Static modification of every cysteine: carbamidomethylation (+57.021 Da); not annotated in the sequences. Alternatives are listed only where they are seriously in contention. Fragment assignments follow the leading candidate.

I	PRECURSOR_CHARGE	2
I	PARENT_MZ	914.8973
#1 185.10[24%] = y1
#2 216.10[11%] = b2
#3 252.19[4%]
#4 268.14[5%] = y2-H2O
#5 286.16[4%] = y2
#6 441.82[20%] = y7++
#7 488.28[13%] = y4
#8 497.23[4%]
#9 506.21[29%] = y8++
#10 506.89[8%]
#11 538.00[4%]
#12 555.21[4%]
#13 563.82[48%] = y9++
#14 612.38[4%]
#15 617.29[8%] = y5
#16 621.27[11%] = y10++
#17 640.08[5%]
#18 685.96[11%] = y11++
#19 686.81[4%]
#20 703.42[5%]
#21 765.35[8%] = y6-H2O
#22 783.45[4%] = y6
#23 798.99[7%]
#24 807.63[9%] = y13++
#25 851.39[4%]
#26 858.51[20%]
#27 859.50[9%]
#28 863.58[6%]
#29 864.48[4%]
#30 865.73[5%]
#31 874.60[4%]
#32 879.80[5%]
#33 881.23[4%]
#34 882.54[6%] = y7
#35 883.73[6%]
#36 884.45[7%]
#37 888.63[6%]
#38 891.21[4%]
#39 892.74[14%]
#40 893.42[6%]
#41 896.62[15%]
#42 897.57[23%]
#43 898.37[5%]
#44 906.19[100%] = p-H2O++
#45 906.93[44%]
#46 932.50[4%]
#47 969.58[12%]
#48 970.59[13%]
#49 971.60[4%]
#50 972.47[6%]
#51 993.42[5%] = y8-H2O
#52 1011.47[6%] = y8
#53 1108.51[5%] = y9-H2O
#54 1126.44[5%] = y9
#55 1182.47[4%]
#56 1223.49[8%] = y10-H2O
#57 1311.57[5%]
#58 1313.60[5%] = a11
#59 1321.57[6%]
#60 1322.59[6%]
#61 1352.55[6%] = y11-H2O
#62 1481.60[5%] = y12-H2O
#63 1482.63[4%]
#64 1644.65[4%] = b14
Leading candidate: NTNEEDDEVR(+10.01)EAMTR(+10.01)
Assignment confidence: confident
Elemental formula: C57[13C]12H113N15[15N]8O32S | Calculated monoisotopic mass: 1827.7808 Da | Error: -0.4 ppm | Protein: Double-strand break repair protein MRE11 (MRE11, P49959) | Residues: 511-525 | Organism: Homo sapiens | Residues whose order the peaks leave open: N1-T2, N3-E4, A12-M13

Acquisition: Sample: Homo sapiens. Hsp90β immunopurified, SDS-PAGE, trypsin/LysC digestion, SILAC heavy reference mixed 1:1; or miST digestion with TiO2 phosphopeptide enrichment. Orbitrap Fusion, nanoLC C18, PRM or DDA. Acquired on Orbitrap Fusion. Low-resolution MS/MS; allow 0.5 m/z on fragment masses.